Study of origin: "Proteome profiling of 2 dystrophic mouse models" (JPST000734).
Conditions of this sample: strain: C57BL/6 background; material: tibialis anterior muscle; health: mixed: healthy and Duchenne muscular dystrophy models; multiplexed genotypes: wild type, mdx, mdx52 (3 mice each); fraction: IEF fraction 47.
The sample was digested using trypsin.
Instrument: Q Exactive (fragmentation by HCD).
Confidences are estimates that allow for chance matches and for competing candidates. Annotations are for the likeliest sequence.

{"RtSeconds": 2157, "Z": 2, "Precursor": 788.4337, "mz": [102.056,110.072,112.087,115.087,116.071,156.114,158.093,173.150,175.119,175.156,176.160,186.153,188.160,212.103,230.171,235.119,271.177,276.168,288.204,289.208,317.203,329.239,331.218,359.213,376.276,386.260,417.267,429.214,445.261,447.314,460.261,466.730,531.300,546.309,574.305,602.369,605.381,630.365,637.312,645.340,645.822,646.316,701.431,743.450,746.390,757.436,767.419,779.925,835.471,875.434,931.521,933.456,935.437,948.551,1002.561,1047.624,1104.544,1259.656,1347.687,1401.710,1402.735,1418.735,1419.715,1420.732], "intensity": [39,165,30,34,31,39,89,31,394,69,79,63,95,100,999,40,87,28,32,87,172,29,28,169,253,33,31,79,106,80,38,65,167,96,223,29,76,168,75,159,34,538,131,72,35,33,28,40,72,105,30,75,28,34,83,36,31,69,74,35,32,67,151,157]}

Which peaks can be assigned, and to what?
- 102.06: imm(E)
- 112.09: imm(R-NH3)
- 158.09: y1-NH3
- 175.12: y1
- 230.17: intact tag
- 271.18: y2-NH3
- 288.20: y2
- 289.21: a1
- 317.20: b1
- 417.27: a2
- 445.26: b2
- 546.31: a3
- 574.31: b3
- 645.34: b4
- 701.43: y7
- 746.39: b5
- 779.93: precursor-NH3(2+)
- 875.43: b6
- 931.52: y9
- 1002.56: y10
- 1104.54: b9
- 1259.66: y12

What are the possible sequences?
[TMT6plex]-SQEATEGATAILR
Posterior probability: 99%
Other contenders: none found

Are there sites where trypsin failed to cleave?
None present.

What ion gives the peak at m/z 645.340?
That peak, m/z 645.340, is b4: the first 4 residues (SQEA), charge 1+.